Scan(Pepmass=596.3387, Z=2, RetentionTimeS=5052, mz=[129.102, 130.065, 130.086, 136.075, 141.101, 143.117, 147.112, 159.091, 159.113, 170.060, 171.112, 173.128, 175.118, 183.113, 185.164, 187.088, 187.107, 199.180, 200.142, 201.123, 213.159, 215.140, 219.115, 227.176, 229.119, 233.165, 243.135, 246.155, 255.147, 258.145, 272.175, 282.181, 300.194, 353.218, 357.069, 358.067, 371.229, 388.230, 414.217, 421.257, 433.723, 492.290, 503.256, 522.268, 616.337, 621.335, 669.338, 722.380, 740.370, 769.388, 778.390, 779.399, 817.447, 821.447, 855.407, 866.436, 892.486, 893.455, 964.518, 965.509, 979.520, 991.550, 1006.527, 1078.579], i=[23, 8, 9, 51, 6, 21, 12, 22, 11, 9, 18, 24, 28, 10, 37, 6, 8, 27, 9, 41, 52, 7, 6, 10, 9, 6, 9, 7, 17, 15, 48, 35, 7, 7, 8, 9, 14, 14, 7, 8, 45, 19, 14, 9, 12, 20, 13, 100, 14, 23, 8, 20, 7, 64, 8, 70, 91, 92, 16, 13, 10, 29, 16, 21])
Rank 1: LSVAVTEAFVR
ID confidence: almost certain, 99%
Modified residues: none; Monoisotopic mass: 1190.6659 Da; Share of listed intensity explained: 38%; Stretches of unproven order: F9-V10
Identified fragments: 722.38 [y6+], 892.49 [y8+], 821.45 [y7+], 201.12 [b2+], 282.18 [b3-H2O+], 991.55 [y9+], 175.12 [y1+], 173.13 [a2+], 1078.58 [y10+], 621.34 [y5+], 492.29 [y4+], 258.15 [internal SVA], 371.23 [b4+], 183.11 [b2-H2O+], 421.26 [y3+], 300.19 [b3+], 353.22 [b4-H2O+]

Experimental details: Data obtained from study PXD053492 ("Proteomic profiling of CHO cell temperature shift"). Sample: Cricetulus griseus. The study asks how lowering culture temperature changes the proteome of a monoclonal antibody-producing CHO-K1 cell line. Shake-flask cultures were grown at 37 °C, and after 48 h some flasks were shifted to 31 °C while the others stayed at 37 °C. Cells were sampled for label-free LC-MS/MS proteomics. Conditions of this sample: strain: CHO-K1 (monoclonal antibody producing); material: cells; medium: SFM-II; treatment: 37 °C (no shift). Protein digestion was performed with trypsin. MS/MS on Orbitrap Eclipse, fragmentation by HCD.